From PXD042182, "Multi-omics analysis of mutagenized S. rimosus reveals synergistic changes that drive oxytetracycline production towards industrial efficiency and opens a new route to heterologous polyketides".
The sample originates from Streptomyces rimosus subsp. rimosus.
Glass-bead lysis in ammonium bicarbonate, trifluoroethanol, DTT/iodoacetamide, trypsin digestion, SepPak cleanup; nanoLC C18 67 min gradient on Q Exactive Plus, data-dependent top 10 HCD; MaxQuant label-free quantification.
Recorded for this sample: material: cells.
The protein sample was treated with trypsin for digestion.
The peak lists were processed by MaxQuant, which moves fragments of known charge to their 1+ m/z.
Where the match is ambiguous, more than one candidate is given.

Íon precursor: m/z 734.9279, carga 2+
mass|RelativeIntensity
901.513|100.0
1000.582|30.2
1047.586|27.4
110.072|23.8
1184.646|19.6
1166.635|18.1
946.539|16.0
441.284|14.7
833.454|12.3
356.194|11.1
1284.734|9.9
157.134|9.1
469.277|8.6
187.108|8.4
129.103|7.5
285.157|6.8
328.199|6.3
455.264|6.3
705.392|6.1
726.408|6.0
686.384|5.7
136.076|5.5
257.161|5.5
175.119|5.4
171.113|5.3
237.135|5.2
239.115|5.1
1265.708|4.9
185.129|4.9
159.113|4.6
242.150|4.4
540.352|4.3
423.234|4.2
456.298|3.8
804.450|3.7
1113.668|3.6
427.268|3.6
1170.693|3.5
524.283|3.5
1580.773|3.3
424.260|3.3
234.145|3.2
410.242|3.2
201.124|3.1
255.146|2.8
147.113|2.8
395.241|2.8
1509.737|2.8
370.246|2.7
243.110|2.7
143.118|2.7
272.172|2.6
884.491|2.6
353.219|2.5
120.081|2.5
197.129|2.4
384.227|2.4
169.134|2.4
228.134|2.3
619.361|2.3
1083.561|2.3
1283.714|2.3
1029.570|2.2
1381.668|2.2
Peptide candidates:
#1 ALGGGIVPVSAVVSSR (very strong)
Formula: C64H113N19O20; Intensity explained: 51%; Bonds covered: 8 of 15; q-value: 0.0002; Species: Streptomyces rimosus; Precursor neutral mass: 1467.841 Da; Order not shown by the fragments: A1-L2, P8-V9, S10-S15
Ion assignments:
901.513	y9
1000.582	y10
441.284	a6
356.194	b5
1284.734	y14
157.134	a2
469.277	b6
187.108	internal-VS
285.157	internal-LGGG
328.199	a5
705.392	y7
175.119	y1
171.113	internal-LG
185.129	b2
159.113	internal-VS-CO
242.150	b3
1113.668	y11
1170.693	y12
143.118	internal-LG-CO
884.491	y9-NH3
197.129	internal-VP
169.134	internal-VP-CO
228.134	internal-LGG